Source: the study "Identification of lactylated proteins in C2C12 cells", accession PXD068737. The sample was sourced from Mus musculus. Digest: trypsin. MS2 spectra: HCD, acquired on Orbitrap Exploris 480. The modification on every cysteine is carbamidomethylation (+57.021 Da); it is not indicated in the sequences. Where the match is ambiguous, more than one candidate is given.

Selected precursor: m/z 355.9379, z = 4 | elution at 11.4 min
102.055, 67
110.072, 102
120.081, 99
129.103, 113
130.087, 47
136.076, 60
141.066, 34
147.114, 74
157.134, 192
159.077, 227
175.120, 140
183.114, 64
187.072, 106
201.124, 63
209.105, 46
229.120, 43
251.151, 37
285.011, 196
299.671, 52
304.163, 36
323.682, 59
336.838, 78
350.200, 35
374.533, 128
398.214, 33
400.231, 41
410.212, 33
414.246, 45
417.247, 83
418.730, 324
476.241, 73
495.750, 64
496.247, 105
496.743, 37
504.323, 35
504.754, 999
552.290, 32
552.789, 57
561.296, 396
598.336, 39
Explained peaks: 175.12 y1 +R | 414.25 y4 +PAA | 350.20 y6²⁺ +ER | 418.73 y7²⁺ +H | 476.24 y8²⁺ +D | 504.75 y9²⁺ +G | 336.84 y9³⁺ | 561.30 y10²⁺ +I | 374.53 y10³⁺ | 398.21 y11³⁺ +A | 229.12 b2 +LD | 410.21 y7-NH3²⁺ | 495.75 y9-H2O²⁺ | 496.25 y9-NH3²⁺ | 552.29 y10-H2O²⁺ | 552.79 y10-NH3²⁺ | 201.12 a2 | 159.08 int. DA-CO | 187.07 int. DA | 102.06 imm. E | 110.07 imm. H
Possible peptides:
1) LDAIGDHERPAAR	99%
Molecular formula: C59H97N21O20; Calculated mass: 1419.7219 Da; Protein match: Xin actin-binding repeat-containing protein 1 (Xirp1, O70373); Position in protein: 103-115; Organism: Mus musculus; Neutral mass: 1419.722 Da; Residues the ladder does not order: L1-D2, E8-R9, P10-A12